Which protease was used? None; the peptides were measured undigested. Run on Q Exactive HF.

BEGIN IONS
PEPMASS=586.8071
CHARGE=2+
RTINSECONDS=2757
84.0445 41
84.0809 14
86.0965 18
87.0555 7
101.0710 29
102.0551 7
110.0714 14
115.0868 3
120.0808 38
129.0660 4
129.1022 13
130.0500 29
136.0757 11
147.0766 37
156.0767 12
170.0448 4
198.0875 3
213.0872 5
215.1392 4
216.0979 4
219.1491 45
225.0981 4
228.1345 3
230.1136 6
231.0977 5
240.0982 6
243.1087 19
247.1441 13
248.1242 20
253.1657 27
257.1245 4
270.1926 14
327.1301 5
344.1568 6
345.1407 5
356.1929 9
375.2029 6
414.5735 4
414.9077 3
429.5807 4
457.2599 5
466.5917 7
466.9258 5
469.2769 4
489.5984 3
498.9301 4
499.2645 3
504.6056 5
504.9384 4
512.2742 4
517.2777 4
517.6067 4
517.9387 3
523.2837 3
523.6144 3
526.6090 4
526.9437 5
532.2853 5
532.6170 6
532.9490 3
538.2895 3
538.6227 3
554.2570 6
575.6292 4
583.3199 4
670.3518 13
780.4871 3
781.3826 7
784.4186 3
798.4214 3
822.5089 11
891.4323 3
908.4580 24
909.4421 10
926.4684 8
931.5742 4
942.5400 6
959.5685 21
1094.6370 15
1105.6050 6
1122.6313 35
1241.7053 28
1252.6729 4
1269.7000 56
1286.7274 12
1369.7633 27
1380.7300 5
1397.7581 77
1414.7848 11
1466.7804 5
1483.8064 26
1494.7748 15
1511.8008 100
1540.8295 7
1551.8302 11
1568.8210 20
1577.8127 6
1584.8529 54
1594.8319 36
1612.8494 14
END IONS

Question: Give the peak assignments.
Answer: y1 156.08, y2 243.11, y3 356.19, y4 469.28, y5 583.32, y6 670.35, y8 926.47, b2 247.14, b3 375.20, y2-H2O 225.10, y7-NH3 781.38, y8-H2O 908.46, y8-NH3 909.44, a2 219.15, imm(Q-NH3) 84.04, imm(L/I) 86.10, imm(N) 87.06, imm(Q) 101.07, imm(H) 110.07, imm(F) 120.08

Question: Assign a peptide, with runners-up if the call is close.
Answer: {"FVQQSNLLSH": "99%"}